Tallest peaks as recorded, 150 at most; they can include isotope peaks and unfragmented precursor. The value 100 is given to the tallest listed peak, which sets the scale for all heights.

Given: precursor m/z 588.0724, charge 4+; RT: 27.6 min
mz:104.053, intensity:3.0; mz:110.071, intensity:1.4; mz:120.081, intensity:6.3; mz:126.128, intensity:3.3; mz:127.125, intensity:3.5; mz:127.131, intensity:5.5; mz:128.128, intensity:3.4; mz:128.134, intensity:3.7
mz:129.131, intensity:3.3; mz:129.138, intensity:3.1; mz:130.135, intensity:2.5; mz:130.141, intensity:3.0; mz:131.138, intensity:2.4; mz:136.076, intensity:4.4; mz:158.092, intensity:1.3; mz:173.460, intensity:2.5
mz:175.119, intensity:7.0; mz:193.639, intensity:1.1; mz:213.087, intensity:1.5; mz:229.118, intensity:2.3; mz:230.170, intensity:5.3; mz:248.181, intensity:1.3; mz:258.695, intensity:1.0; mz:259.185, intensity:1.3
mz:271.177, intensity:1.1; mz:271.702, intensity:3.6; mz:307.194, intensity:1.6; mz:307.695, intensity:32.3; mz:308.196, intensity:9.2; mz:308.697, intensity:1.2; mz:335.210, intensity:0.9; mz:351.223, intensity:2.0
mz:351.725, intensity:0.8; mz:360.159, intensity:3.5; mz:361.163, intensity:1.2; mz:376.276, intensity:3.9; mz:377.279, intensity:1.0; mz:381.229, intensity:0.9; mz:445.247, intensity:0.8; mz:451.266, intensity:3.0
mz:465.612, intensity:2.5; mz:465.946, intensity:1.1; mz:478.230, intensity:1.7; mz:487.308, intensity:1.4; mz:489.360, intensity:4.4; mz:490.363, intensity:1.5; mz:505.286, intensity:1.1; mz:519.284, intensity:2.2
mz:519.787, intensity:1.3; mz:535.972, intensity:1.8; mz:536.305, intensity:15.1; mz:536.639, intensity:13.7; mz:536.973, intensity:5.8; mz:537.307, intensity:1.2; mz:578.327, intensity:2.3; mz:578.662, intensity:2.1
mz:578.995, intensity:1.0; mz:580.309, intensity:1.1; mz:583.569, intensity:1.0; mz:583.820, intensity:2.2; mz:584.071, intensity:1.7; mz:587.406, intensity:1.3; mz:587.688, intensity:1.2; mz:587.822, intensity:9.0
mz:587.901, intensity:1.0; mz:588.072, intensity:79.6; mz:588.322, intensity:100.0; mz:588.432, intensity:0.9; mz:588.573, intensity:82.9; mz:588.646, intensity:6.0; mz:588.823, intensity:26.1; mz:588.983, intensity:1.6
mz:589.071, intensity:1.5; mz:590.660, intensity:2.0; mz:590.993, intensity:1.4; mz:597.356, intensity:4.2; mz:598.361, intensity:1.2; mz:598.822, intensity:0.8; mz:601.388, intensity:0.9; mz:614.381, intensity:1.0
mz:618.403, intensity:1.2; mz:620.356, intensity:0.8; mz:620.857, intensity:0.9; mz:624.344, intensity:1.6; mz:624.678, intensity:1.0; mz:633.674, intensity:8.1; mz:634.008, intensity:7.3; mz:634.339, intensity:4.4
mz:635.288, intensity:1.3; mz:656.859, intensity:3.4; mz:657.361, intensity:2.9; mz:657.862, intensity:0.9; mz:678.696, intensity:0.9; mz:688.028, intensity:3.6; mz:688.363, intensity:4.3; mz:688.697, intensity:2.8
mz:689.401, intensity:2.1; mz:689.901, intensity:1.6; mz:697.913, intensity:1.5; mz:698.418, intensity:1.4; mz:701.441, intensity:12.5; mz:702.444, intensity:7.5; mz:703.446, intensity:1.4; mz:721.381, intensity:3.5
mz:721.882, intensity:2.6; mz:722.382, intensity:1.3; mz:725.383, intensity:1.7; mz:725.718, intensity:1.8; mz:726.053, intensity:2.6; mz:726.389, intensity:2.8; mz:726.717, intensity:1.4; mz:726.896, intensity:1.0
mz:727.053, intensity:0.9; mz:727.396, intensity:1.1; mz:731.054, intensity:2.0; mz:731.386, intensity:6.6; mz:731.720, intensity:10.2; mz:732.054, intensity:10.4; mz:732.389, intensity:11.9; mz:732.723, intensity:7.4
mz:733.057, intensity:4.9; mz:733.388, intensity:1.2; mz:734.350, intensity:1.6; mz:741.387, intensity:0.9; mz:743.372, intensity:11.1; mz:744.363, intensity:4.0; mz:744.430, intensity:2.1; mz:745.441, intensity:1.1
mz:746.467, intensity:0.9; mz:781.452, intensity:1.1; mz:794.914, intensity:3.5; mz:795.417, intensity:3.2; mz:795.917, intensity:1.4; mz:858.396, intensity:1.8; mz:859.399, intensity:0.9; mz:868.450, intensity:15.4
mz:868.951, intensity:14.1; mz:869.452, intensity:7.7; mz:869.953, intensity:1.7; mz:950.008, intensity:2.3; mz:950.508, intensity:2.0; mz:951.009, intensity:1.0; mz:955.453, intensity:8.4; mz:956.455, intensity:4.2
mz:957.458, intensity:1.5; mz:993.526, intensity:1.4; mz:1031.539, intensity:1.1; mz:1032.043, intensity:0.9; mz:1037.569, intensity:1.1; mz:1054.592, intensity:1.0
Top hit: (tmt)-RLDFFEK(tmt)PDYEYLR
Certainty: 99%
Alternative assignments: none
Mods: a TMT 6/10/11-plex tag on the N-terminus and a TMT 6/10/11-plex tag on K7
Precursor error: +1.5 ppm
Intensity explained: 77%
Bonds covered: 12 of 13
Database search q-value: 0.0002
Protein: Casein kinase I isoform gamma-1 (CSNK1G1, Q9HCP0)
Location: 295-308
Taxon: Homo sapiens
Measured neutral mass: 2348.260 Da
Peak assignments:
588.32 → precursor^4 13C
588.57 → precursor^4 13C2
588.07 → precursor^4
307.70 → b3^2
588.82 → precursor^4 13C3
868.45 → y11^2
536.31 → b9^3
868.95 → y11^2 13C
536.64 → b9^3 13C
743.37 → y5
308.20 → b3^2 13C
955.45 → y7
633.67 → b11^3
869.45 → y11^2 13C2
634.01 → b11^3 13C
175.12 → y1
120.08 → imm. F
536.97 → b9^3 13C2
127.13 → reporter ion
230.17 → whole tag
136.08 → imm. Y
634.34 → b11^3 13C2
688.36 → b12^3 13C
597.36 → b3-NH3
956.46 → y7 13C
128.13 → reporter ion
688.03 → b12^3
794.91 → y10^2
721.38 → y9^2
127.13 → reporter ion
128.13 → reporter ion
656.86 → y8^2
129.13 → reporter ion
126.13 → reporter ion
795.42 → y10^2 13C
129.14 → reporter ion
130.14 → reporter ion
451.27 → y3
657.36 → y8^2 13C
688.70 → b12^3 13C2
721.88 → y9^2 13C
465.61 → b7^3
130.14 → reporter ion
131.14 → reporter ion
950.01 → b11^2
229.12 → internal-LD
583.82 → precursor-NH3^4
519.28 → b6^2
744.43 → b4-NH3
689.40 → b7-NH3^2
950.51 → b11^2 13C
590.66 → b10^3
858.40 → y6
869.95 → y11^2 13C3
584.07 → precursor-NH3^4 13C
478.23 → y7^2
689.90 → b7-NH3^2 13C
213.09 → internal-PD
957.46 → y7 13C2
697.91 → b7^2
590.99 → b10^3 13C
487.31 → internal-EK(tmt)
698.42 → b7^2 13C
795.92 → y10^2 13C2
722.38 → y9^2 13C2
519.79 → b6^2 13C
158.09 → y1-NH3
308.70 → b3^2 13C2
537.31 → b9^3 13C3
598.36 → b3-NH3 13C
1037.57 → b6
580.31 → y4
465.95 → b7^3 13C
1031.54 → b12^2
271.18 → y2-NH3
193.64 → b1^2
614.38 → b3
951.01 → b11^2 13C2
583.57 → precursor-H2O^4
859.40 → y6 13C
657.86 → y8^2 13C2
381.23 → b4^2
1032.04 → b12^2 13C

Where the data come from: In terms of species, the sample is from Homo sapiens. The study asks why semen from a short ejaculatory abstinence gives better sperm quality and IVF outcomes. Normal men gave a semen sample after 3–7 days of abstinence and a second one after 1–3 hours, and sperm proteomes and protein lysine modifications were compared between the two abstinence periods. The sample: material: sperm from semen; clinical group: normal. Enzymatic digestion was performed using trypsin. Which instrument and fragmentation? Orbitrap Fusion and HCD.